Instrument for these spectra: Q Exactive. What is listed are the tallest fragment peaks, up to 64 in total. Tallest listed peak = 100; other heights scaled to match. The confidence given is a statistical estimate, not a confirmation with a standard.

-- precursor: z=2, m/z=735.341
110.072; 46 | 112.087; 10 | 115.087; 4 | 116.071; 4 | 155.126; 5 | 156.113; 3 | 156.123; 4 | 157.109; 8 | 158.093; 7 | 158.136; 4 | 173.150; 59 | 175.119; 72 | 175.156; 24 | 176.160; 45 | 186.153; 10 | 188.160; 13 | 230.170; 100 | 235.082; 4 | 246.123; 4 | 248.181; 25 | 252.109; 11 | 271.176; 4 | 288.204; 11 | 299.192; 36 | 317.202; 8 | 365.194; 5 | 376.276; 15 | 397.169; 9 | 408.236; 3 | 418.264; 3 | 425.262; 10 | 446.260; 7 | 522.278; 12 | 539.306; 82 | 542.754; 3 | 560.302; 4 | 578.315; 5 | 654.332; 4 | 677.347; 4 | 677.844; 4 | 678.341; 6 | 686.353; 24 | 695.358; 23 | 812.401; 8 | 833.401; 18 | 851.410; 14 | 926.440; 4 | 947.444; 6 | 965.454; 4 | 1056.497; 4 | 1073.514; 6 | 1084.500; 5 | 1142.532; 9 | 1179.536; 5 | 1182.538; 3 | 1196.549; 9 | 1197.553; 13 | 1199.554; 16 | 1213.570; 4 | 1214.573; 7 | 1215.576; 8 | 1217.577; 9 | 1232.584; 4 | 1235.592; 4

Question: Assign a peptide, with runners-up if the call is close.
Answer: [TMT6plex]-S[Phospho]FNGTDNHIR (confidence 0.99)

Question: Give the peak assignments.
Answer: 110.07 [immonium H]; 112.09 [immonium R-NH3]; 157.11 [y1-H2O]; 158.09 [y1-NH3]; 175.12 [y1]; 230.17 [cleaved tag]; 252.11 [NH internal]; 271.18 [y2-NH3]; 288.20 [y2]; 365.19 [NHI internal]; 397.17 [b1]; 408.24 [y3-NH3]; 425.26 [y3]; 446.26 [b2-H3PO4]; 522.28 [y4-NH3]; 539.31 [y4]; 542.75 [b8-H3PO4(2+)]; 560.30 [b3-H3PO4]; 654.33 [y5]; 686.35 [prec-H3PO4(2+)]; 812.40 [y7]; 833.40 [b6-H3PO4]; 926.44 [y8]; 947.44 [b7-H3PO4]; 1056.50 [y9-NH3]; 1073.51 [y9]; 1084.50 [b8-H3PO4]

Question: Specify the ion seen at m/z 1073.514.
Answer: For m/z 1073.514, the assignment is y9: the last 9 residues (FNGTDNHIR), charge 1+.

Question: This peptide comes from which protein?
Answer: Protein FAM83B (FAM83B, Q5T0W9), residues 466 to 475.

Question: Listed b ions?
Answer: b1.